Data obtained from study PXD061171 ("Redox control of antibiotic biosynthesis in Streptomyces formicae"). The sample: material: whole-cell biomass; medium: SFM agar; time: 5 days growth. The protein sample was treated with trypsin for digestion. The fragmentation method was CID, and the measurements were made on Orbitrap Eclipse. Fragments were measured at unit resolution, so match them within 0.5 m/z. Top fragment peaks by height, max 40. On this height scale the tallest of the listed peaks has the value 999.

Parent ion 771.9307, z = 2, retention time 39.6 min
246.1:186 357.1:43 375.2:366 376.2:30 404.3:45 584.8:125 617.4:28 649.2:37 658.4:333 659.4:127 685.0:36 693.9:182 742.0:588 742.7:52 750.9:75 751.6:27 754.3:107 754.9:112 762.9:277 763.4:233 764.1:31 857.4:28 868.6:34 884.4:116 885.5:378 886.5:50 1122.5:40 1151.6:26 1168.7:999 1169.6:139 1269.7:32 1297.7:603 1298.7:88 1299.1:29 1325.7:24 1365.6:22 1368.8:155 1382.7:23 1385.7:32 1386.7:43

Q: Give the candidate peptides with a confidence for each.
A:
  [+304.2071]-VVRPEPADEAR, probability 99%

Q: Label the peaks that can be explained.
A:
246.1 → y2
375.2 → y3
658.4 → y6
884.4 → y8
404.3 → b1
659.4 → b3
885.5 → b5
1168.7 → b8
584.8 → b8++
1297.7 → b9
1368.8 → b10
685.0 → b10++
357.1 → y3-H2O
1122.5 → y10-NH3
868.6 → b5-NH3
1151.6 → b8-NH3
1269.7 → a9
762.9 → precursor-H2O++
886.5 → b5 isotope
1169.6 → b8 isotope
1298.7 → b9 isotope

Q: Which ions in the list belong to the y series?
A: y2, y3, y6 and y8.

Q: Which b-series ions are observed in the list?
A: b1, b3, b5, b8, b9 and b10.

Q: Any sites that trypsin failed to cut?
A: There are none.